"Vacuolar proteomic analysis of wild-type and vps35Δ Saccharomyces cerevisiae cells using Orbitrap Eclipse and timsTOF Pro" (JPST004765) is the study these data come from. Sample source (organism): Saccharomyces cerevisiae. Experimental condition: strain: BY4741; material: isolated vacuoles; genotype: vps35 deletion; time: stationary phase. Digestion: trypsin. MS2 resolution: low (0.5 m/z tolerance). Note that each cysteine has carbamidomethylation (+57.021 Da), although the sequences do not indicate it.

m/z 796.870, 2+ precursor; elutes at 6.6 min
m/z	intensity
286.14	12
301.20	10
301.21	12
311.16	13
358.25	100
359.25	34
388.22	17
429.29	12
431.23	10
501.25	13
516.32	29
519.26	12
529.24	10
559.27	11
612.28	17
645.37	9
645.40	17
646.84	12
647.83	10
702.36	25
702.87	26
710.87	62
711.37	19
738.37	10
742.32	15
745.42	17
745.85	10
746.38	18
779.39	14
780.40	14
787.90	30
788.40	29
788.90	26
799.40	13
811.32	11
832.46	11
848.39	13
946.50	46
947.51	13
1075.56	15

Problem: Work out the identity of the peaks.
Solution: y(3) +PNK 358.25; y(4) +A 429.29; y(5) +S 516.32; y(7) +TQ 745.42; y(8) +S 832.46; y(9) +N 946.50; y(12) 2+ +SMQ 646.84; y(13) 2+ +Q 710.87; y(14) 2+ +A 746.38; b(3) +TAQ 301.21; b(4) +S 388.22; b(5) +M 519.26; b(8) +QNS 848.39; b(5)-H2O 501.25; p-H2O 2+ 787.90; y(3) iso1 359.25; y(9) iso1 947.51

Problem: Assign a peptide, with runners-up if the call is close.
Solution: TAQSMQNSTQSAPNK
Reliability: near certain, 99%

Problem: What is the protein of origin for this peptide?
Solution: Pleiotropic ABC efflux transporter of multiple drugs (PDR5, P33302), residues 51 to 65.

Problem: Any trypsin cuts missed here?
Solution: It has none.

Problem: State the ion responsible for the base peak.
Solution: mz=358.25; ion=y(3); description=the last 3 residues (PNK), charge 1+